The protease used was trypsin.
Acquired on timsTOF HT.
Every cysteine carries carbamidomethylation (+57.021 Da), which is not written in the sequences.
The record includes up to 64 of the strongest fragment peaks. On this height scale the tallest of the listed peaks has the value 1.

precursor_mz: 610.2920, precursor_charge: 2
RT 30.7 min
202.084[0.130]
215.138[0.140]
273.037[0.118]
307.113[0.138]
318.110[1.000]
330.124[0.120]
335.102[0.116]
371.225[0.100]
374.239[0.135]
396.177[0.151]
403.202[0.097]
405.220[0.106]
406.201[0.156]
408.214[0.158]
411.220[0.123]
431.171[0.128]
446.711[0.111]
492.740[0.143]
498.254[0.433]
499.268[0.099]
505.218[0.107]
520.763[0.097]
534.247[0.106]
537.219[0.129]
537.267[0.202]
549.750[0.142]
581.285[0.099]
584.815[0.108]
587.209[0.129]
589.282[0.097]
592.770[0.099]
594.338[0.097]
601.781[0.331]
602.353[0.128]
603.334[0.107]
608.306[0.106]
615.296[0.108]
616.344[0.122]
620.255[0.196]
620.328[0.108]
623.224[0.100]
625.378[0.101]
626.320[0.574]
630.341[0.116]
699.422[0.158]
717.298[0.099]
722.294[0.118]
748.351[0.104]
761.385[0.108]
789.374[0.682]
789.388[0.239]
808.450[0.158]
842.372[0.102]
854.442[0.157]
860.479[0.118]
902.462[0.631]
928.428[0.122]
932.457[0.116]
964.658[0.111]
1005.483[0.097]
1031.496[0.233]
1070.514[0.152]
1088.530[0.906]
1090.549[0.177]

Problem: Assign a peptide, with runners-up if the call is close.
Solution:
* MGELYQSYTK: almost certain, 99%

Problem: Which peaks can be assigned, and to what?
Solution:
411.220	y3
498.254	y4
626.320	y5
789.374	y6
902.462	y7
1031.496	y8
1088.530	y9
318.110	b3
608.306	y5-H2O
1070.514	y9-H2O
601.781	parent-NH3^2

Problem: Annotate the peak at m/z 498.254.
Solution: The annotation at m/z 498.254 is y4, which stands for the last 4 residues (SYTK), charge 1+.